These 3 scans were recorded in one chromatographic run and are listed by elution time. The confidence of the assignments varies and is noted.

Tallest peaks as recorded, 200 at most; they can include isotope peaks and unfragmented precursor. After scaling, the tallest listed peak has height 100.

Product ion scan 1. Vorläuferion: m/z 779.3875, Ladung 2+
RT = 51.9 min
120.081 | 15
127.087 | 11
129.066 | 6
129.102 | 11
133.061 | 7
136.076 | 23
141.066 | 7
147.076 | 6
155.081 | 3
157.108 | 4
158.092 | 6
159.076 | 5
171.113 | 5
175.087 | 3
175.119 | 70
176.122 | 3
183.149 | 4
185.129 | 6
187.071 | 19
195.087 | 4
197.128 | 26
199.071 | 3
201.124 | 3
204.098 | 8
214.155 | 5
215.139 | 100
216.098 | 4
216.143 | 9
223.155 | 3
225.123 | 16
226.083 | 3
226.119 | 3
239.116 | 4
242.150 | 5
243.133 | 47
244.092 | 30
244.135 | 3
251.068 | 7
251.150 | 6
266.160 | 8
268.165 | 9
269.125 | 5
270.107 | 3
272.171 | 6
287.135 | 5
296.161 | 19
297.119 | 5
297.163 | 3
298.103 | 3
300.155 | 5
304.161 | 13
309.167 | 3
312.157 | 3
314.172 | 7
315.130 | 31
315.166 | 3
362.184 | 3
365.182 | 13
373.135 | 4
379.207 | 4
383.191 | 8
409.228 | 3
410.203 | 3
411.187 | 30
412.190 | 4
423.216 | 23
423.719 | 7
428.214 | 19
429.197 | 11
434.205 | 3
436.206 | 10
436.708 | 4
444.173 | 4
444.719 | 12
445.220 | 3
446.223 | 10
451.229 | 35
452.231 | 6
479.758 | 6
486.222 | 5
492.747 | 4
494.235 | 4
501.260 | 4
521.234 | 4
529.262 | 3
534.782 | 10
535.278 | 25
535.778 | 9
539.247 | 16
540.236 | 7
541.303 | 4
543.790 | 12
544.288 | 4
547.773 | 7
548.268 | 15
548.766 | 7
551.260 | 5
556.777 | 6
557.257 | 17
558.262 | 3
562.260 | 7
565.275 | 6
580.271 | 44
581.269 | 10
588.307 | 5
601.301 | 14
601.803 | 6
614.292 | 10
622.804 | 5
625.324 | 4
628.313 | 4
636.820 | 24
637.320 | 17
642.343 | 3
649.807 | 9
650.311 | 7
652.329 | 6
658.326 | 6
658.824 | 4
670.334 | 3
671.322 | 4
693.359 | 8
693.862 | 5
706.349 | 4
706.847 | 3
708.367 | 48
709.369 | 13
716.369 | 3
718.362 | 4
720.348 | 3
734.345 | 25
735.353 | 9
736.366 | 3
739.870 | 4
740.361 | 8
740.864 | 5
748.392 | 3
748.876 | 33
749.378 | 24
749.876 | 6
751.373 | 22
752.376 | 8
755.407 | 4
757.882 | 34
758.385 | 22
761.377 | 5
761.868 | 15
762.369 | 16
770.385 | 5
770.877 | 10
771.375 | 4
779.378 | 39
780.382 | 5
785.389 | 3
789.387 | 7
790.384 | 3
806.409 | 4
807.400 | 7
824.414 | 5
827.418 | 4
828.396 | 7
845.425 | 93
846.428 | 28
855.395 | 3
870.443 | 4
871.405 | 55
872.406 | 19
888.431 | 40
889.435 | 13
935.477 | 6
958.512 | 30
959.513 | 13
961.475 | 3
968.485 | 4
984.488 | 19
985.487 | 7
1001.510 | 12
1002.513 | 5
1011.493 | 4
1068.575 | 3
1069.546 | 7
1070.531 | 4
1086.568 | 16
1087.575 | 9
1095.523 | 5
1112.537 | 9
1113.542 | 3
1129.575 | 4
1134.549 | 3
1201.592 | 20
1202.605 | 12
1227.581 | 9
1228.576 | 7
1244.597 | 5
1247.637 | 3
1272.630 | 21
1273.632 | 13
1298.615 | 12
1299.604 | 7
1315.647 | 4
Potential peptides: {"ELADQIHK[Carbamyl]EFER": 0.90}
Monoisotopic mass: 1556.7583 Da
Taxon: Salpingoeca rosetta
Ion assignments:
175.119 → y1+ +R
304.161 → y2+ +E
451.229 → y3+ +F
580.271 → y4+ +E
751.373 → y5+ +K[Carbamyl]
888.431 → y6+ +H
444.719 → y6++
1001.510 → y7+ +I
501.260 → y7++
1129.575 → y8+ +Q
1244.597 → y9+ +D
622.804 → y9++
1315.647 → y10+ +A
658.326 → y10++
243.133 → b2+ +EL
314.172 → b3+ +A
429.197 → b4+ +D
557.257 → b5+ +Q
670.334 → b6+ +I
807.400 → b7+ +H
157.108 → y1-H2O+
158.092 → y1-NH3+
287.135 → y2-NH3+
434.205 → y3-NH3+
562.260 → y4-H2O+
734.345 → y5-NH3+
871.405 → y6-NH3+
436.206 → y6-NH3++
984.488 → y7-NH3+
492.747 → y7-NH3++
1112.537 → y8-NH3+
556.777 → y8-NH3++
1227.581 → y9-NH3+
614.292 → y9-NH3++
1298.615 → y10-NH3+
649.807 → y10-NH3++
706.349 → y11-NH3++
225.123 → b2-H2O+
296.161 → b3-H2O+
411.187 → b4-H2O+
539.247 → b5-H2O+
652.329 → b6-H2O+
789.387 → b7-H2O+
961.475 → b8-NH3+
215.139 → a2+
529.262 → a5+
642.343 → a6+
770.385 → prec-H2O++
770.877 → prec-NH3++
159.076 → internal AD-CO
185.129 → internal LA
187.071 → internal AD
214.155 → internal QI-CO
216.098 → internal DQ-CO
223.155 → internal IH-CO
242.150 → internal QI
244.092 → internal DQ
251.150 → internal IH
300.155 → internal LAD
309.167 → internal HK[Carbamyl]
315.130 → internal ADQ
379.207 → internal QIH
428.214 → internal LADQ
494.235 → internal DQIH
120.081 → immonium F
176.122 → y1+ 13C
216.143 → a2+ 13C
244.135 → b2+ 13C
297.163 → b3-H2O+ 13C
412.190 → b4-H2O+ 13C
436.708 → y6-NH3++ 13C
445.220 → y6++ 13C
452.231 → y3+ 13C
558.262 → b5+ 13C
581.269 → y4+ 13C
650.311 → y10-NH3++ 13C
658.824 → y10++ 13C
706.847 → y11-NH3++ 13C
735.353 → y5-NH3+ 13C
752.376 → y5+ 13C
771.375 → prec-NH3++ 13C
790.384 → b7-H2O+ 13C
872.406 → y6-NH3+ 13C
889.435 → y6+ 13C
985.487 → y7-NH3+ 13C
1002.513 → y7+ 13C
1113.542 → y8-NH3+ 13C
1228.576 → y9-NH3+ 13C

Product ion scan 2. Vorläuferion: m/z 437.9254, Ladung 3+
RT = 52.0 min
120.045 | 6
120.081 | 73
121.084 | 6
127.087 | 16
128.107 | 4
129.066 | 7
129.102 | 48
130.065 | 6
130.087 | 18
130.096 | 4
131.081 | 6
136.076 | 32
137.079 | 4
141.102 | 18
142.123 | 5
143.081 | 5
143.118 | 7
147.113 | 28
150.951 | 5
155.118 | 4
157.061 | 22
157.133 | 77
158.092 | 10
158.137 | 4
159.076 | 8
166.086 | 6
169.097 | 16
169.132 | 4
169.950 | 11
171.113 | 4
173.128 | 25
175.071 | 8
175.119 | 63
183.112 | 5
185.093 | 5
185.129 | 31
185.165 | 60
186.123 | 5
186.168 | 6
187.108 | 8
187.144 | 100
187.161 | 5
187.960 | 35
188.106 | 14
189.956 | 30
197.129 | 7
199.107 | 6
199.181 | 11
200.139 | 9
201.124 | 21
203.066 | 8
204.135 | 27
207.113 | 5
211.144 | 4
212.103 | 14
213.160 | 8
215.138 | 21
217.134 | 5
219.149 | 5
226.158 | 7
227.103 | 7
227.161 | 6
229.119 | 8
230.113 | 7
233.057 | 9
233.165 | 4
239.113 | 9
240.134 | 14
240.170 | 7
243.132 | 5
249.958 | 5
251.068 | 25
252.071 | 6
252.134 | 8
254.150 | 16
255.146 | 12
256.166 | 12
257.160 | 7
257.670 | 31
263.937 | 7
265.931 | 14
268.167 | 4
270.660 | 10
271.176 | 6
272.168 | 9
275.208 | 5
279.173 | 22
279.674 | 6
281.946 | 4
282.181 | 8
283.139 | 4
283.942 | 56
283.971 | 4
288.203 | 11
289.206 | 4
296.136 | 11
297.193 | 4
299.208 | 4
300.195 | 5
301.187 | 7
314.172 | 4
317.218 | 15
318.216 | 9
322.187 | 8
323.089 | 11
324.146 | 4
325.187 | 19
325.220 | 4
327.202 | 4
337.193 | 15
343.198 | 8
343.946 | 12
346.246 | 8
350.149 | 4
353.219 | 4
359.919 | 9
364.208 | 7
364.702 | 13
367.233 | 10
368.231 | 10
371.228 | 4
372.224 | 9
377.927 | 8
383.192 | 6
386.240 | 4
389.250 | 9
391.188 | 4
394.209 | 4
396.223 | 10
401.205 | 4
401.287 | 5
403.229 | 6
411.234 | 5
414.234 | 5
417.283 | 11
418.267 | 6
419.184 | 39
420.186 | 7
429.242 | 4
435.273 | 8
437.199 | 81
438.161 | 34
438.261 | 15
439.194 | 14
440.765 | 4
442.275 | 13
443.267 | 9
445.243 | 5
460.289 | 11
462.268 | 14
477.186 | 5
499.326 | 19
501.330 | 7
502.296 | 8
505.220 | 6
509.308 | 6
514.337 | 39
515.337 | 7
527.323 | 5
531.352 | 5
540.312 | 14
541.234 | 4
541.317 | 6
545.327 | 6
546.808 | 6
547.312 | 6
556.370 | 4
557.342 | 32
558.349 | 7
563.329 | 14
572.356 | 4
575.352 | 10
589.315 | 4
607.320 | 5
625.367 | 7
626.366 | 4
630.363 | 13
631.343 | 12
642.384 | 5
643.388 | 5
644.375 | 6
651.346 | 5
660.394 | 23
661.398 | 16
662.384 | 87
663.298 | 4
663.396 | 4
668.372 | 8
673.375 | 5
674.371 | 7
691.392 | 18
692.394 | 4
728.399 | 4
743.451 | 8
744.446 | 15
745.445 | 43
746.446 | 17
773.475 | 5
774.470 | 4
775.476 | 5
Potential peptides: {"ALAASLVEPAAK[Carbamyl]K": 0.90}
Monoisotopic mass: 1310.7558 Da
Taxon: Salpingoeca rosetta
Ion assignments:
147.113 → y1+ +K
318.216 → y2+ +K[Carbamyl]
389.250 → y3+ +A
460.289 → y4+ +A
557.342 → y5+ +P
279.173 → y5++
185.129 → b2+ +AL
256.166 → b3+ +A
327.202 → b4+ +A
414.234 → b5+ +S
527.323 → b6+ +L
129.102 → y1-H2O+
130.087 → y1-NH3+
301.187 → y2-NH3+
372.224 → y3-NH3+
442.275 → y4-H2O+
443.267 → y4-NH3+
540.312 → y5-NH3+
270.660 → y5-NH3++
668.372 → y6-H2O+
440.765 → y8-H2O++
396.223 → b5-H2O+
509.308 → b6-H2O+
157.133 → a2+
299.208 → a4+
386.240 → a5+
499.326 → a6+
158.137 → a2+ 13C
279.674 → y5++ 13C
541.317 → y5-NH3+ 13C
558.349 → y5+ 13C

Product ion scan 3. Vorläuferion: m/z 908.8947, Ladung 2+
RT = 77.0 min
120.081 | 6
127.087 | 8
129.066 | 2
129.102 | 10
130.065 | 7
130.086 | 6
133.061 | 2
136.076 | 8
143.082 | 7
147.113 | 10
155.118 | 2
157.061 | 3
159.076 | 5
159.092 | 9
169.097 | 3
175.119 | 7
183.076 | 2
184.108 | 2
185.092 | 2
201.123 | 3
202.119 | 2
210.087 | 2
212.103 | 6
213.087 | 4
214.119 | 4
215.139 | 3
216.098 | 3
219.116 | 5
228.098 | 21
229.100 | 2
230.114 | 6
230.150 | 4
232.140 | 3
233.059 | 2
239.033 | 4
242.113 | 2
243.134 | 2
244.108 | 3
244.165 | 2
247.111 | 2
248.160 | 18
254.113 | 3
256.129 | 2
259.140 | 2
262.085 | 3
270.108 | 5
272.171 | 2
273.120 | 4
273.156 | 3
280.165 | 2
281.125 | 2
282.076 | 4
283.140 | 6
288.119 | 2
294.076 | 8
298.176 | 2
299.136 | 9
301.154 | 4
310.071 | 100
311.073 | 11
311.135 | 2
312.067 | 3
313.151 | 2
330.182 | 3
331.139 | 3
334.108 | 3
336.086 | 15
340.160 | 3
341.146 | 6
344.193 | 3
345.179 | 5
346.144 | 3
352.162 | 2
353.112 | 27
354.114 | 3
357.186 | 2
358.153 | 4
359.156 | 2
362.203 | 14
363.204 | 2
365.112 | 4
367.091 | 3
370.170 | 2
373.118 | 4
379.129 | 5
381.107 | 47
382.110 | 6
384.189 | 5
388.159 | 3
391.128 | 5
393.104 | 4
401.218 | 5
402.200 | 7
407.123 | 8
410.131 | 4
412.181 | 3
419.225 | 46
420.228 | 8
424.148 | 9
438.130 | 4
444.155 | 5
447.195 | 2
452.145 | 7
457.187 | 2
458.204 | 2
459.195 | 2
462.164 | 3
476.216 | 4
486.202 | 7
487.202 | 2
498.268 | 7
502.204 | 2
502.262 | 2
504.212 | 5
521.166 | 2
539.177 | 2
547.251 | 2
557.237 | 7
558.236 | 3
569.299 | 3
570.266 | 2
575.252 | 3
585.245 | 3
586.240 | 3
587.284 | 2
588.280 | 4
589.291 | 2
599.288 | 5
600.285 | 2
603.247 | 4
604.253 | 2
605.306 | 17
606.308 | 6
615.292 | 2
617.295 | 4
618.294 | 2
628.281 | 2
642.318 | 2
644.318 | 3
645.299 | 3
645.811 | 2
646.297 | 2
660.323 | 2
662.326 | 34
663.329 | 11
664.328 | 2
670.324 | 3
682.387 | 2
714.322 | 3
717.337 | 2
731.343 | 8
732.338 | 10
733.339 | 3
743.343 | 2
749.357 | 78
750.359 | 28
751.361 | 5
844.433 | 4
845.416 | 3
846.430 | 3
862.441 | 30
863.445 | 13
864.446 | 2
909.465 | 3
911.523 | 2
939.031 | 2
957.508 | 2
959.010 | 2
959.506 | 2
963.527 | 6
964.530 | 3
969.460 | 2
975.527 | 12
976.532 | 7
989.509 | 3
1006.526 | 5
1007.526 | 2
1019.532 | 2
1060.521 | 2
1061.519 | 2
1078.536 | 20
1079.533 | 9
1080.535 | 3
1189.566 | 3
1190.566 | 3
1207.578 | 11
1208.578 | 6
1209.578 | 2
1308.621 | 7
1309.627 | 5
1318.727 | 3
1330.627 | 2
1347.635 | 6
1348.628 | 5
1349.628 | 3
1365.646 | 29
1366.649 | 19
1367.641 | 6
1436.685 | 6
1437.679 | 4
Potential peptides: {"SC[+47.9847]AAAGTECLISGWGNTK": 0.40}
Ion assignments:
147.113 → y1+ +K
248.160 → y2+ +T
362.203 → y3+ +N
419.225 → y4+ +G
605.306 → y5+ +W
662.326 → y6+ +G
749.357 → y7+ +S
862.441 → y8+ +I
975.527 → y9+ +L
1078.536 → y10+ +C
1207.578 → y11+ +E
1308.621 → y12+ +T
1365.646 → y13+ +G
1436.685 → y14+ +A
239.033 → b2+ +SC[+47.9847]
310.071 → b3+ +A
381.107 → b4+ +A
452.145 → b5+ +A
129.102 → y1-H2O+
130.086 → y1-NH3+
230.150 → y2-H2O+
344.193 → y3-H2O+
345.179 → y3-NH3+
401.218 → y4-H2O+
402.200 → y4-NH3+
588.280 → y5-NH3+
644.318 → y6-H2O+
645.299 → y6-NH3+
731.343 → y7-H2O+
732.338 → y7-NH3+
844.433 → y8-H2O+
845.416 → y8-NH3+
957.508 → y9-H2O+
1060.521 → y10-H2O+
1061.519 → y10-NH3+
1189.566 → y11-H2O+
645.811 → y12-H2O++
1347.635 → y13-H2O+
282.076 → a3+
353.112 → a4+
424.148 → a5+
129.066 → internal AG
143.082 → internal AA
159.076 → internal GT
201.123 → internal IS
212.103 → internal AGT-H2O
214.119 → internal AAA
216.098 → internal NT
230.114 → internal AGT
233.059 → internal EC
244.108 → internal GW
270.108 → internal GTE-H2O
273.120 → internal GNT
288.119 → internal GTE
294.076 → internal C[+47.9847]AA
330.182 → internal CLI
331.139 → internal SGW
334.108 → internal TEC
346.144 → internal ECL
358.153 → internal WGN
359.156 → internal AGTE
365.112 → internal C[+47.9847]AAA
388.159 → internal SGWG
391.128 → internal GTEC
447.195 → internal TECL
459.195 → internal WGNT
159.092 → immonium W
311.073 → b3+ 13C
354.114 → a4+ 13C
363.204 → y3+ 13C
382.110 → b4+ 13C
420.228 → y4+ 13C
606.308 → y5+ 13C
646.297 → y6-NH3+ 13C
663.329 → y6+ 13C
664.328 → y6+ 13C2
733.339 → y7-NH3+ 13C
750.359 → y7+ 13C
751.361 → y7+ 13C2
863.445 → y8+ 13C
864.446 → y8+ 13C2
976.532 → y9+ 13C
1079.533 → y10+ 13C
1080.535 → y10+ 13C2
1190.566 → y11-H2O+ 13C
1208.578 → y11+ 13C
1209.578 → y11+ 13C2
1309.627 → y12+ 13C
1348.628 → y13-H2O+ 13C
1349.628 → y13-H2O+ 13C2
1366.649 → y13+ 13C
1367.641 → y13+ 13C2
1437.679 → y14+ 13C

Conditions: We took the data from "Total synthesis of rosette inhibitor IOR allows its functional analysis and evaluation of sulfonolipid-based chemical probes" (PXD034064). Digest: trypsin.